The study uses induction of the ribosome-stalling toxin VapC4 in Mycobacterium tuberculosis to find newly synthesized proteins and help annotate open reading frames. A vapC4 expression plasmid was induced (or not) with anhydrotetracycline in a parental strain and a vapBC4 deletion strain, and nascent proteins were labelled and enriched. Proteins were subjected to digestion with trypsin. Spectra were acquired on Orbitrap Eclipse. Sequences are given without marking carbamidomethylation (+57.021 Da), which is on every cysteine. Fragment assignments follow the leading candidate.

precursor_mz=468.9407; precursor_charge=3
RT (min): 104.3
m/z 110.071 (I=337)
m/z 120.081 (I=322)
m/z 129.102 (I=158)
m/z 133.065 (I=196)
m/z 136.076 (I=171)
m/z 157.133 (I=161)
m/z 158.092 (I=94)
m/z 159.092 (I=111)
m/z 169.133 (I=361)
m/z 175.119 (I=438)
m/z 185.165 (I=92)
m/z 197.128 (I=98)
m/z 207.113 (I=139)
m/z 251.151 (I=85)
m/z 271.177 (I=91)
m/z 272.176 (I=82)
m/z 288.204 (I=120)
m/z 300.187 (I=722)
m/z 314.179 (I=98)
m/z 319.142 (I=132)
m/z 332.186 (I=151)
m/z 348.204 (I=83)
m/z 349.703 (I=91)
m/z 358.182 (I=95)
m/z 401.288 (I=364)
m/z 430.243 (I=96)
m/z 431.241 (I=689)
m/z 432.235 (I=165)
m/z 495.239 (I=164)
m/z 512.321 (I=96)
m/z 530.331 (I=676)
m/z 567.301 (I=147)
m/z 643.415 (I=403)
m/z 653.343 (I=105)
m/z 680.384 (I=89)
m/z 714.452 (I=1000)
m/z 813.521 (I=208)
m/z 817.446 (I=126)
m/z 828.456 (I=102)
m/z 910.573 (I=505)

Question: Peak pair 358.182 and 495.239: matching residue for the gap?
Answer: The gap comes to 137.057. The residue that fits is histidine (H), residue mass 137.059.

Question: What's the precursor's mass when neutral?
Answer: 1403.800 Da, obtained as 3 × (m/z − 1.00728).

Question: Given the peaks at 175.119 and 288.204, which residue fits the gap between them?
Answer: They sit 113.085 apart, and that matches leucine or isoleucine (L/I) (residue mass 113.084).

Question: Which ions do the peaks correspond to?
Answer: 175.119: y1+ | 288.204: y2+ | 401.288: y3+ | 530.331: y4+ | 643.415: y5+ | 714.452: y6+ | 813.521: y7+ | 910.573: y8+ | 358.182: b3+ | 495.239: b4+ | 158.092: y1-NH3+ | 271.177: y2-NH3+ | 512.321: y4-H2O+ | 431.241: b4-CH4SO+ | 169.133: int. PV-CO | 197.128: int. PV | 251.151: int. LH | 348.204: int. PLH | 110.071: imm. H

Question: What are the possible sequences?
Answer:
1. M(ox)PLHPVAIELLR 99%

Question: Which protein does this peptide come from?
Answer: Putative threonylcarbamoyl-AMP synthase (Rv1301, P9WGC9), residues 123 to 134.

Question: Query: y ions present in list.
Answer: y1, y2, y3, y4, y5, y6, y7 and y8.

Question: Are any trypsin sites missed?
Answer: Count: 0.